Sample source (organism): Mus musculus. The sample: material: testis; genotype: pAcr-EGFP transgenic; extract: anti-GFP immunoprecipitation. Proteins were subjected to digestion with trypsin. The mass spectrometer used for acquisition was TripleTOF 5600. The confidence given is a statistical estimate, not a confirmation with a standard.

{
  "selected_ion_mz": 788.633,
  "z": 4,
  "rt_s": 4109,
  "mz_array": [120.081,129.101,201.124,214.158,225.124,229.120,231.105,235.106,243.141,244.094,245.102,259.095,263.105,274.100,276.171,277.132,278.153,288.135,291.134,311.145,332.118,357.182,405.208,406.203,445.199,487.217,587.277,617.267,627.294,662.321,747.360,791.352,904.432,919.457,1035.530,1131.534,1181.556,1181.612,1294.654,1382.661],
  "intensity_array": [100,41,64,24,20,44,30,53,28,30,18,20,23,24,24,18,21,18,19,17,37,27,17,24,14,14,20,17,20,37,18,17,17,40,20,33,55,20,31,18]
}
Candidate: IDFSADQIEEFKEAFSLFDRTPTGEMK 90%
Mods: none
Calculated monoisotopic mass: 3150.4856 Da
Share of listed intensity explained: 41%
Protein's organism: Mus musculus
Precursor neutral mass: 3150.503 Da
Residues the ladder does not order: I1-D2, F3-I8, E9-S16, F18-D19, R20-T21, P22-E25, M26-K27
Peak identities: [(120.08, "immonium F"), (129.10, "y1-H2O"), (201.12, "a2"), (229.12, "b2"), (278.15, "y2"), (662.32, "y6"), (919.46, "y8"), (1131.53, "y19²⁺"), (1181.56, "y10"), (1294.65, "y11")]